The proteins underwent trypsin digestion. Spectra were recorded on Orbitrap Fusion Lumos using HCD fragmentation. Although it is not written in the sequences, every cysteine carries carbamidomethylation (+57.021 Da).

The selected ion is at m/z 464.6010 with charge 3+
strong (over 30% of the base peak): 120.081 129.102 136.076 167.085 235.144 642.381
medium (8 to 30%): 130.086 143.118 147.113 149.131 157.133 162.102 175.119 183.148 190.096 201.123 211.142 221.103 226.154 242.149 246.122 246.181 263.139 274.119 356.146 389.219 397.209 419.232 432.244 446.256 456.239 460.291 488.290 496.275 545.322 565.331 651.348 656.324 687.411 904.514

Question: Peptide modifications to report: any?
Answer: No reportable modification.

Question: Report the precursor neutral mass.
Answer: From (m/z − 1.00728) × 3 we get 1390.781 Da.

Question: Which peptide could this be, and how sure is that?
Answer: YVPKYVPLADVK
How sure: 99%

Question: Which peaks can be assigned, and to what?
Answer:
129.102 → y1-H2O
130.086 → y1-NH3
136.076 → Imm-Y
147.113 → y1
183.148 → int. PL-CO
211.142 → int. PL
226.154 → int. PK
235.144 → a2
246.181 → y2
263.139 → b2
389.219 → int. PKY
397.209 → int. PLAD
432.244 → y4
460.291 → a4
488.290 → b4
496.275 → int. PLADV
545.322 → y5
565.331 → y10 2+
642.381 → y6
651.348 → b5
904.514 → y8

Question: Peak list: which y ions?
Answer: y1, y2, y4, y5, y6, y8 and y10.

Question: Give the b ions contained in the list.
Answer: b2, b4 and b5.

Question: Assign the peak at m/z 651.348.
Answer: Peak at m/z 651.348, assigned b5: the first 5 residues (YVPKY), charge 1+.

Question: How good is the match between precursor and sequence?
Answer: Against the calculated m/z of 464.6026, the error is -3.5 ppm.